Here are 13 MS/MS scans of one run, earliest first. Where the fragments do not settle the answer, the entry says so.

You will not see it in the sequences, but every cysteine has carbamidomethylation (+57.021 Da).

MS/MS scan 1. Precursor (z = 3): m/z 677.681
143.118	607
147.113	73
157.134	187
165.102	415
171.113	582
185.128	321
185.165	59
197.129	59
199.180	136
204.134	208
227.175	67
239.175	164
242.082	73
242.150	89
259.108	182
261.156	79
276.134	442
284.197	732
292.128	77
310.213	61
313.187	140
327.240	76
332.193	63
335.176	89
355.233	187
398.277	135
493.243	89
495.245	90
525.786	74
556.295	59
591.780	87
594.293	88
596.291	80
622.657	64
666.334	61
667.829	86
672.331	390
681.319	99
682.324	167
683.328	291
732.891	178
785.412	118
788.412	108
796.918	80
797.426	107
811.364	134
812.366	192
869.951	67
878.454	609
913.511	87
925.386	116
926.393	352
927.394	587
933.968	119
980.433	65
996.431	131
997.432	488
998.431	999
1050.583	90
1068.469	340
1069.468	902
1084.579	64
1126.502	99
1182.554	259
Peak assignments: y1+ 147.113, y2+ 261.156, y3+ 332.193, y6+ 672.331, y7+ 785.412, y8+ 913.511, y9++ 525.786, y13++ 732.891, y14++ 796.918, y15++ 878.454, b2+ 276.134, y14-NH3++ 788.412, y15-NH3++ 869.951, b2-NH3+ 259.108, b16-H2O++ 933.968, y14++ 13C 797.426
Peptide: FQYQSDVIHKIPNEANK (confident, 99%)
Formula: C91H139N25O28

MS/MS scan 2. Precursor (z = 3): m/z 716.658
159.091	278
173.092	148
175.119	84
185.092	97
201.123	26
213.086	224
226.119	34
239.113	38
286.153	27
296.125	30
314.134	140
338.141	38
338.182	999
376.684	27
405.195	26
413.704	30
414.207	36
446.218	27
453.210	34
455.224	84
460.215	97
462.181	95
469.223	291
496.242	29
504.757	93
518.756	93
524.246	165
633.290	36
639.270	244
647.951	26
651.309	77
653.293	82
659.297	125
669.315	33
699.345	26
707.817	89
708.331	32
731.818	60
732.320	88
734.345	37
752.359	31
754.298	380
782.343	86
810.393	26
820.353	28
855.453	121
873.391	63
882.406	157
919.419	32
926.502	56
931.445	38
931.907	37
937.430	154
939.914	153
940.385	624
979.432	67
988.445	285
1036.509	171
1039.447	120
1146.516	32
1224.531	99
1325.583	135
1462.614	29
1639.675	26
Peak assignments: y1+ 175.119, y2+ 338.182, y3+ 453.210, y4+ 524.246, y5+ 639.270, y6+ 754.298, y7+ 940.385, y8+ 1039.447, y10+ 1224.531, y11+ 1325.583, y12+ 1462.614, y12++ 731.818, y13++ 782.343, y15++ 882.406, y16++ 939.914, y17++ 988.445, y17+++ 659.297, b2+ 173.092, y7-NH3++ 462.181, y15-H2O++ 873.391, y17-H2O++ 979.432, PD-CO internal 185.092, TV internal 201.123, PD internal 213.086, TH internal 239.113, VW internal 286.153, TPD-H2O internal 296.125, TPD internal 314.134, PDTVTH internal 651.309, imm(W) 159.091, y12++ 13C 732.320
Peptide: ATPDTVTHTGQVWDDADYR (confident, 99%)
Formula: C92H134N26O34

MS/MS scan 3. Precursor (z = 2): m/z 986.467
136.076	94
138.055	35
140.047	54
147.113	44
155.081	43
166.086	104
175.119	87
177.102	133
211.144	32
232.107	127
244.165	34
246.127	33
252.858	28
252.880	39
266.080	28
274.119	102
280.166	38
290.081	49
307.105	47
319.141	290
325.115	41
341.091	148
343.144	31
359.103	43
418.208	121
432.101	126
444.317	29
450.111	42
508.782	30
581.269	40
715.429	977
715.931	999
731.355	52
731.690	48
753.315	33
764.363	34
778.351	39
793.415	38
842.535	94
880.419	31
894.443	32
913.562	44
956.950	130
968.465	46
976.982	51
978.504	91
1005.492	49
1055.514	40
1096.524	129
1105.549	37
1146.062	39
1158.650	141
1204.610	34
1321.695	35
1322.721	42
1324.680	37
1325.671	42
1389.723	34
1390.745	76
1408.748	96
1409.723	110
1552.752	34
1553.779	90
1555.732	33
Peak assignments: y1+ 147.113, y4+ 444.317, y8+ 842.535, y9+ 913.562, y12+ 1158.650, y14+ 1408.748, b2+ 290.081, b3+ 450.111, y14-H2O+ 1390.745, b3-H2O+ 432.101, imm(Y) 136.076
Peptide: ECCLSYGGMAPTTVIALK at M+1 (fairly confident, 90%)
Formula: C84H139N21O27S3

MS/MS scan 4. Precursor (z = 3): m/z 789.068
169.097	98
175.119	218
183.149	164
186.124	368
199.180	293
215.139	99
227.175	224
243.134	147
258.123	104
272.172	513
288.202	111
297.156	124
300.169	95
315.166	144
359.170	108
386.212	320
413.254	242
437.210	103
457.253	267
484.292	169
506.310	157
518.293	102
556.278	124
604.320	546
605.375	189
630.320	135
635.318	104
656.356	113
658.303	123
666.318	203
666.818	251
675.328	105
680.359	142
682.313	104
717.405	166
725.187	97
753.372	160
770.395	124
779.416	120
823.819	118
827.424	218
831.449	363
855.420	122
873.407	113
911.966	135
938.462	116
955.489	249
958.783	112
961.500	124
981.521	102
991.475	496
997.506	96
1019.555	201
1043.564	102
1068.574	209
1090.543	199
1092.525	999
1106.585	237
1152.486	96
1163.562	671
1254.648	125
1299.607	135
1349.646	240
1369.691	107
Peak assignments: y1+ 175.119, y2+ 288.202, y4+ 506.310, y5+ 605.375, y9+ 1019.555, y10+ 1106.585, b5+ 630.320, b7+ 873.407, b7++ 437.210, b7-H2O+ 855.420
Peptide: CKELVENISNASGDEIVAFLR at M+1 (fairly confident, 90%)
Formula: C101H166N28O35S

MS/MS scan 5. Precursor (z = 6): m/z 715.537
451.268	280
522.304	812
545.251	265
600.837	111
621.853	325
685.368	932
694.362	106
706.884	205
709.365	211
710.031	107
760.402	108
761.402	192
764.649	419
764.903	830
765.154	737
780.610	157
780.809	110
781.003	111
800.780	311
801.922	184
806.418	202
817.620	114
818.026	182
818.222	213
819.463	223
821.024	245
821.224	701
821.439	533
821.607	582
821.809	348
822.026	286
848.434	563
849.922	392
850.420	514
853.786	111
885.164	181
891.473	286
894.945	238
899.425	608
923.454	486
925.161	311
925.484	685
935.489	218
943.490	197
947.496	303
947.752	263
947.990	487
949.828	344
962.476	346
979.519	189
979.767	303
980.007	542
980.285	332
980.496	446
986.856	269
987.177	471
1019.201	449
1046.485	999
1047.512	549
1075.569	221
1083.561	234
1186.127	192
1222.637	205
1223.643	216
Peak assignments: y3+ 451.268, y4+ 522.304, y5+ 685.368, y6+ 848.434, y7+ 962.476, y8+ 1075.569, y9+ 1222.637, y14++ 894.945, y20++ 1223.643, y21+++ 853.786, y22+++ 891.473, y23+++ 925.161, y25+++ 986.856, y26+++ 1019.201, b10+ 1083.561
Peptide: ALGEQAVREEFPNATILRPGTVFGHEDKFLNYYAYLR at M+3 (leaning, 80%); ALGEQAVREEFPN[+0.9840]ATILRPGTVFGHEDKFLNYYAYLR at M+2 (doubtful, 10%)
A deamidated peptide is hard to tell from a heavier isotope of the unmodified one.

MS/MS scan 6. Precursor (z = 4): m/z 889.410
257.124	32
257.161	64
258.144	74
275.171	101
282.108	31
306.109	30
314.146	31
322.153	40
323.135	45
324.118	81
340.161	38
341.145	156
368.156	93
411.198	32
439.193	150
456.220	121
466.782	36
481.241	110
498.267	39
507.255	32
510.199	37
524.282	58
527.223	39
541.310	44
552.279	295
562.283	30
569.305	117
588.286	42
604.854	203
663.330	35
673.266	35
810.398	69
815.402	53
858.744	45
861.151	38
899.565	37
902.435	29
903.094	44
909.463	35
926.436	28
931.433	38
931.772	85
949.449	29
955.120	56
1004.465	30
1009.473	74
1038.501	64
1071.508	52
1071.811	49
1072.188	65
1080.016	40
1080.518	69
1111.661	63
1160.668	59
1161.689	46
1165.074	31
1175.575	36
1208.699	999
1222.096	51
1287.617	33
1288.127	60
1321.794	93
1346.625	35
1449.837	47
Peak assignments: y2+ 275.171, y5+ 562.283, y6+ 663.330, y7+ 810.398, y8+ 909.463, y9+ 1038.501, y10+ 1175.575, y10++ 588.286, y18++ 1080.016, y20++ 1165.074, y21++ 1222.096, y22++ 1287.617, y22+++ 858.744, y23+++ 902.435, y24+++ 931.433, y25+++ 955.120, y26+++ 1009.473, y27+++ 1071.508, b3+ 341.145, b4+ 527.223, y2-H2O+ 257.161, y2-NH3+ 258.144, b3-H2O+ 323.135, b3-NH3+ 324.118, b4-NH3+ 510.199, b5-NH3+ 673.266, y24+++ 13C 931.772, y18++ 13C 1080.518, y22++ 13C 1288.127
Peptide: NPEWYASMMNGLNNEQKQELHEVFTTADQK at M+2 (confident, 98%)
Formula: C153H230N42O52S2

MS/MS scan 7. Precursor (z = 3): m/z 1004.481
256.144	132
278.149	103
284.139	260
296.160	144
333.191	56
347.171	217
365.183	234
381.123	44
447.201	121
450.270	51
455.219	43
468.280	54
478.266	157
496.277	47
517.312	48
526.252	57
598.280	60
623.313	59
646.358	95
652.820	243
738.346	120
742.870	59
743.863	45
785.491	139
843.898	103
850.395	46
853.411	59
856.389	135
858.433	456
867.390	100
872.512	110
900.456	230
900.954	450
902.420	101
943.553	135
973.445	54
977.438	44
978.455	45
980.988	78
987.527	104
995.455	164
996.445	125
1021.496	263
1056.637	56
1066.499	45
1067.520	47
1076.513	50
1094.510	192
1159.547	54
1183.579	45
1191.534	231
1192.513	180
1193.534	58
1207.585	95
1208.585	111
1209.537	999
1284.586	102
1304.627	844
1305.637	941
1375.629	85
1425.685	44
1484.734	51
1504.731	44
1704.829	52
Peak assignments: y2+ 333.191, y4+ 517.312, y5+ 646.358, y7+ 858.433, y8+ 1021.496, y9+ 1207.585, y10+ 1304.627, y10++ 652.820, y12+ 1504.731, y15++ 900.456, b6+ 623.313, b7+ 738.346, b8+ 867.390, b9+ 995.455, b10+ 1094.510, b11+ 1209.537, b16+ 1704.829, y12-H2O++ 743.863, b9-H2O+ 977.438, b10-H2O+ 1076.513, b11-H2O+ 1191.534, b11-NH3+ 1192.513, b16-H2O++ 843.898, PW-CO internal 256.144, PPT-H2O internal 278.149, PW internal 284.139, PPT internal 296.160, PWY internal 447.201, PPTSL internal 496.277, PDELA internal 526.252, y15++ 13C 900.954, y9+ 13C 1208.585, y10+ 13C 1305.637
Peptide: EATAHLDEQVDPPTSLPWYPDELAWK at M+3 (confident, 99%)
Formula: C138H198N32O44

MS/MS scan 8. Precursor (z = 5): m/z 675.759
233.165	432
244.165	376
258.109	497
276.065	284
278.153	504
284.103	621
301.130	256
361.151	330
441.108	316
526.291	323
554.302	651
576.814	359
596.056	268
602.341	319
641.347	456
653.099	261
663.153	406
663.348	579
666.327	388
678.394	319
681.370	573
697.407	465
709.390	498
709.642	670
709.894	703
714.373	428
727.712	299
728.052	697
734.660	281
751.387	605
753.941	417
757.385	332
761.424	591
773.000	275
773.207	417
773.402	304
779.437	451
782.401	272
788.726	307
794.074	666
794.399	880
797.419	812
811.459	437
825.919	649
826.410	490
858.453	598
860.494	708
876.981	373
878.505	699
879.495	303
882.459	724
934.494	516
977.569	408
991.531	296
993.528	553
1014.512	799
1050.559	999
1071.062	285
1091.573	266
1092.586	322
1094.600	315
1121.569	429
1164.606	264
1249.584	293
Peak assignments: y8++ 526.291, y9++ 576.814, y11++ 697.407, y12++ 753.941, y13++ 811.459, y14++ 876.981, y15++ 934.494, y16++ 1014.512, y17++ 1071.062, y17+++ 714.373, y18+++ 757.385, b6+ 678.394, b7+ 779.437, b8+ 878.505, b9+ 977.569, b7-H2O+ 761.424, b8-H2O+ 860.494
Peptide: [+43.0058]-VTLAHLTVVQELCDMDLLKTPEHFPIRR (leaning, 75%); another sequence or form (doubtful, 25%)

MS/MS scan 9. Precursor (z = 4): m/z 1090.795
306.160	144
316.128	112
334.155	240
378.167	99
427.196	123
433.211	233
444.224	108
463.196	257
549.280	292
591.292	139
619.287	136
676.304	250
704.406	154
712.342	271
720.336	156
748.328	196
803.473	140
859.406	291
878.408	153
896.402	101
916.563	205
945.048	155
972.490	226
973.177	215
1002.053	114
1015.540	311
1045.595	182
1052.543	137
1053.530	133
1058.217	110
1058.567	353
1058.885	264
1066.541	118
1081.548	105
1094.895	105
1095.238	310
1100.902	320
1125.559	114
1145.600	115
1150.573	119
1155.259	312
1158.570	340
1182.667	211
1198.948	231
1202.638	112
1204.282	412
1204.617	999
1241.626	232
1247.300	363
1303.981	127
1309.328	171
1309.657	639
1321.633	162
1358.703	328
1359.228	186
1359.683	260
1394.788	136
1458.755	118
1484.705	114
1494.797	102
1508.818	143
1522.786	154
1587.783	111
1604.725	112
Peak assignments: y6+ 704.406, y7+ 803.473, y8+ 916.563, y9+ 1045.595, y10+ 1182.667, y12+ 1394.788, y17++ 1002.053, y24++ 1358.703, y26++ 1458.755, y28++ 1522.786, y28+++ 1015.540, y29+++ 1058.217, y30+++ 1100.902, y31+++ 1155.259, y32+++ 1204.282, y33+++ 1247.300, y34+++ 1309.328, b4+ 433.211, b5+ 619.287, b6+ 748.328, a5+ 591.292, a6+ 720.336, FWE internal 463.196, y32+++ 13C 1204.617, y34+++ 13C 1309.657
Peptide: DGIFWEFYQQGASIAELNGNDDRHTVVLHELVTPIFAR at M+2 (tentative, 60%); DGIFWEFYQQGASIAELNGN[+0.9840]DDRHTVVLHELVTPIFAR at M+1 (doubtful, 10%); DGIFWEFYQQGASIAELN[+0.9840]GNDDRHTVVLHELVTPIFAR at M+1 (doubtful, 5%); DGIFWEFYQ[+0.9840]QGASIAELNGNDDRHTVVLHELVTPIFAR at M+1 (doubtful, 5%); another sequence or form (doubtful, 20%)
A deamidated peptide is hard to tell from a heavier isotope of the unmodified one.

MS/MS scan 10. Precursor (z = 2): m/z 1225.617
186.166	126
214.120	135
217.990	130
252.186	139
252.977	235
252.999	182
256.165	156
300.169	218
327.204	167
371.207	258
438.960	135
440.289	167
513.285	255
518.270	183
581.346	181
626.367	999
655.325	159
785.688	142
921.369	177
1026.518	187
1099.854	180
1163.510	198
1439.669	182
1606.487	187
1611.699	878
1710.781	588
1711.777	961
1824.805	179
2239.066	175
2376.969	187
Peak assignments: y4+ 518.270, y5+ 655.325, y9+ 1163.510, y11+ 1439.669, y13+ 1611.699, y14+ 1710.781, b2+ 300.169, b3+ 371.207, b5+ 513.285, b6+ 626.367, AAA internal 214.120, AAL internal 256.165, AAAL internal 327.204, y14+ 13C 1711.777
Peptide: IWAAALIVGDYIEEYSHWNAK at M+1 (confident, 99%)
Formula: C116H165N27O32

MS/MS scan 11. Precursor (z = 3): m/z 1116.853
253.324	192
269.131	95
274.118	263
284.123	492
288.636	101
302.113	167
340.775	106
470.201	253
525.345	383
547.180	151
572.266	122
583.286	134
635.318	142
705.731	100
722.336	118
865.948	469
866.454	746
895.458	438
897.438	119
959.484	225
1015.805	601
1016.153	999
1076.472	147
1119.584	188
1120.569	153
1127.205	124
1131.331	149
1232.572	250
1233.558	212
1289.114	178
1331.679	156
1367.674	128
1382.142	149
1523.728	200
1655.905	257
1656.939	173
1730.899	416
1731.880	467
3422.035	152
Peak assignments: y5+ 635.318, y7+ 895.458, y9+ 1119.584, y15+ 1731.880, y15++ 866.454, y16++ 959.484, y20++ 1232.572, y21++ 1289.114, y22++ 1382.142, y25++ 1523.728, b2+ 302.113, a2+ 274.118, PGE internal 284.123, CEEQ internal 547.180, PGEWI internal 583.286
Peptide: DWPGEWICEEQWPSTN[+0.9840]IVSHLFSLCQK at M+1 (leaning, 80%); DWPGEWICEEQ[+0.9840]WPSTNIVSHLFSLCQK at M+1 (doubtful, 5%)

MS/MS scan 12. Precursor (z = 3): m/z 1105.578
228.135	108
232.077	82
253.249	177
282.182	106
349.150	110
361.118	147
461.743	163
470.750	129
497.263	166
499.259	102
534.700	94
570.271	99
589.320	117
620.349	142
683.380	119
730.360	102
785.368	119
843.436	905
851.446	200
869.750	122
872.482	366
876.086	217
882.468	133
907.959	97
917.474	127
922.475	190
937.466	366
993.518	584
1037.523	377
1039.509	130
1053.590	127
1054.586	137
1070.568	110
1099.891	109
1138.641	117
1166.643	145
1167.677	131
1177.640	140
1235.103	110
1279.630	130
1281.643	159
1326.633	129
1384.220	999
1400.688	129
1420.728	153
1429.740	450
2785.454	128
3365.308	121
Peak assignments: y4+ 499.259, y6+ 683.380, y8+ 882.468, y13+ 1429.740, b6+ 730.360, b7+ 843.436, b8++ 470.750, b9+ 1053.590, b10+ 1166.643, b8-H2O+ 922.475, b8-H2O++ 461.743, NMD internal 361.118, b9+ 13C 1054.586
Peptide: RFPDDVIPIIAANMDTIGTFELAQALSQHK at M+3 (fairly confident, 90%)
Formula: C148H235N39O45S

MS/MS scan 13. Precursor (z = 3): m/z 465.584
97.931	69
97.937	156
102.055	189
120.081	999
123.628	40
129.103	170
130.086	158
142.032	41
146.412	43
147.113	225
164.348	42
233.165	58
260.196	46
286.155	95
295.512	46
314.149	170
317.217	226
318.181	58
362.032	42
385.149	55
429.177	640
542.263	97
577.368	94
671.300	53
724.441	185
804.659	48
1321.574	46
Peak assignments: y1+ 147.113, y2+ 260.196, y3+ 317.217, y5+ 577.368, y6+ 724.441, b2+ 314.149, b3+ 429.177, b4+ 542.263, b5+ 671.300, y1-H2O+ 129.103, y1-NH3+ 130.086, a2+ 286.155, LFG internal 318.181, imm(E) 102.055, imm(F) 120.081
Peptide: [+26.0157]-TWDLEFLFGIK (fairly confident, 85%); another sequence or form (doubtful, 15%)

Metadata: The sample analysed here came from Nematostella vectensis. Eggs dejellied with cysteine; lysis in 8 M urea/ammonium bicarbonate, DTT/iodoacetamide, trypsin digestion, C18 StageTip desalting; nanoUHPLC 180-min gradient on 50 cm PepMap C18, Q Exactive Plus, data-dependent top-15 HCD. Digestion of the proteins employed trypsin. Precursors were fragmented using HCD.